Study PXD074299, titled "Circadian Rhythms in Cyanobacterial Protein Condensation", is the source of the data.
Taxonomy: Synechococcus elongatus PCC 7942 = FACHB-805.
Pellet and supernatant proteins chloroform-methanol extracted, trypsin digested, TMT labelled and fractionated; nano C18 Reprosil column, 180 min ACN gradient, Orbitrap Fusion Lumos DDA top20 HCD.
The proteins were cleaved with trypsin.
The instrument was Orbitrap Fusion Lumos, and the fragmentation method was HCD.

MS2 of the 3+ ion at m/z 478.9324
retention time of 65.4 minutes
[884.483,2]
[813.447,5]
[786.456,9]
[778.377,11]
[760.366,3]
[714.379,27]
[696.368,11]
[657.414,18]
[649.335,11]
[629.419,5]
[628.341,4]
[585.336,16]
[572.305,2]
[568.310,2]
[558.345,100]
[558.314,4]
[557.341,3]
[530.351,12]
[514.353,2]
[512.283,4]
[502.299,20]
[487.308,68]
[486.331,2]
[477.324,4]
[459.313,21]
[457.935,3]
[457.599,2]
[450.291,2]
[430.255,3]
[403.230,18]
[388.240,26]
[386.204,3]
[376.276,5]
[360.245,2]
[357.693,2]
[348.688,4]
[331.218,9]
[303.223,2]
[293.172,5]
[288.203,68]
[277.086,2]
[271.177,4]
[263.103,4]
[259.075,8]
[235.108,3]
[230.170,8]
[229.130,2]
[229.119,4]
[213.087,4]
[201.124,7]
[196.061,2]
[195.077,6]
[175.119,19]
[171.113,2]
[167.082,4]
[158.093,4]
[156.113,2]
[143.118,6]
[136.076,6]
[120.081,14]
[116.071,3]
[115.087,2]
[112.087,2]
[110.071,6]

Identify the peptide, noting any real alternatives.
{"[TMT6plex]-TGVAVEM[Oxidation]VDLR": "99%"}

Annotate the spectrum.
112.087 (immonium R-NH3), 143.118 (internal-VA-CO), 158.093 (y1-NH3), 171.113 (internal-VA), 175.119 (y1), 201.124 (internal-VE-CO), 229.119 (internal-VE), 230.170 (tag ion), 259.075 (internal-EM[Oxidation]-H2O), 271.177 (y2-NH3), 277.086 (internal-EM[Oxidation]), 288.203 (y2), 303.223 (a1), 331.218 (b1), 360.245 (a2), 386.204 (y3-NH3), 388.240 (b2), 403.230 (y3), 457.599 (precursor-CH4SO+++), 457.935 (precursor-CH4SO+++ isotope), 459.313 (a3), 487.308 (b3), 502.299 (y4), 530.351 (a4), 558.345 (b4), 585.336 (y5-CH4SO), 629.419 (a5), 649.335 (y5), 657.414 (b5), 714.379 (y6-CH4SO), 760.366 (y6-H2O), 778.377 (y6), 786.456 (b6), 813.447 (y7-CH4SO), 884.483 (y8-CH4SO)

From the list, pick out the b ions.
b1, b2, b3, b4, b5 and b6.

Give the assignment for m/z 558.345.
Peak m/z 558.345 -> b4: the first 4 residues (TGVA), charge 1+.

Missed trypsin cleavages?
The peptide contains none.